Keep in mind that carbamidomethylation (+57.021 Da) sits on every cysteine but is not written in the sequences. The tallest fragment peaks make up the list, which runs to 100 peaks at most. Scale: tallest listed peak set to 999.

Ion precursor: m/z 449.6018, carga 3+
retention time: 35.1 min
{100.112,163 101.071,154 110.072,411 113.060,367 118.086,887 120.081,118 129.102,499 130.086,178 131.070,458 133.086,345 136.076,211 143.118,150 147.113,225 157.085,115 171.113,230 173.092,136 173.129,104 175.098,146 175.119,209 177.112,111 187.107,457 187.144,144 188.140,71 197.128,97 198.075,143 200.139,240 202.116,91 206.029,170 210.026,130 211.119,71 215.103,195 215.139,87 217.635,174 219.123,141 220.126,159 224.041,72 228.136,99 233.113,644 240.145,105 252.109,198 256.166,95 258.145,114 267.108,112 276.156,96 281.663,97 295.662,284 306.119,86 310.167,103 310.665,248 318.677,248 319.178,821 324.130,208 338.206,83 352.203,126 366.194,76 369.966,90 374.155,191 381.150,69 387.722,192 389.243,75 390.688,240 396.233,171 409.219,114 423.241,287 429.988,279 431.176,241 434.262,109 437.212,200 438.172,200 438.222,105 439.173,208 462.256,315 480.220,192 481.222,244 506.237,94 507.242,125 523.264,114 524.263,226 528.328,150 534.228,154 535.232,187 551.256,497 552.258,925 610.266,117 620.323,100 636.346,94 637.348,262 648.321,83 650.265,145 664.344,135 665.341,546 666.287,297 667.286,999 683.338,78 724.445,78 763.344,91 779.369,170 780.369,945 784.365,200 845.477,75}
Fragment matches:
y1+ +K: 147.113
y2+ +E: 276.156
y3+ +I: 389.243
b4+: 462.256
b5++ +Q: 295.662
b6++ +L: 352.203
b7++ +A: 387.722
b8+ +A: 845.477
b8++: 423.241
y1-H2O+: 129.102
y1-NH3+: 130.086
y2-H2O+: 258.145
b2-NH3+: 211.119
a4+: 434.262
Imm-Q: 101.071
Imm-H: 110.072
Proposed sequence: ARPHQLAALIEK
Confidence: highly likely
Mods: none
Theoretical neutral mass: 1345.7830 Da
Precursor error: +0.4 ppm
Intensity explained: 15%
Precursor neutral mass: 1345.784 Da

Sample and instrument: Enzyme: trypsin.